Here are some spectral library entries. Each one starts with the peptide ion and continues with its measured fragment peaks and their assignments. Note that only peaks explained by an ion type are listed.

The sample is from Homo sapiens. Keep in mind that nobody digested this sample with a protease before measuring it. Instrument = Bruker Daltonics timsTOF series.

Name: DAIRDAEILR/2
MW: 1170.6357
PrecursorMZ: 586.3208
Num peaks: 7
571.280 19 b5
601.364 17 y5
771.359 52 b7
855.464 40 y7-NH3
884.444 34 b8
1056.606 101 y9
1171.635 999 prec
Confidence: very high, 99%

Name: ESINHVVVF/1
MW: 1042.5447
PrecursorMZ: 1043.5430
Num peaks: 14
553.268 324 a5
563.247 90 b5-H2O
581.260 563 b5
600.345 118 y5
652.342 165 a6
662.321 249 b6-H2O
680.331 999 b6
714.385 94 y6
751.402 84 a7
779.397 936 b7
850.467 80 a8
860.459 69 b8-H2O
878.467 528 b8
1025.532 156 prec-H2O
Confidence: very high, 99%

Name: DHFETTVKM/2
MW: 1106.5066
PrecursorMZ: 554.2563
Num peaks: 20
253.090 120 b2
278.148 120 y2
377.214 85 y3
400.157 239 b3
529.202 214 b4
579.313 68 y5
612.243 152 b5-H2O
630.249 271 b5
690.351 68 y6-H2O
703.304 56 a6
708.358 235 y6
713.280 578 b6-H2O
731.296 247 b6
802.379 158 a7
812.354 565 b7-H2O
830.363 288 b7
855.424 511 y7
958.461 78 b8
992.480 143 y8
1107.500 999 prec
Confidence: very high, 99%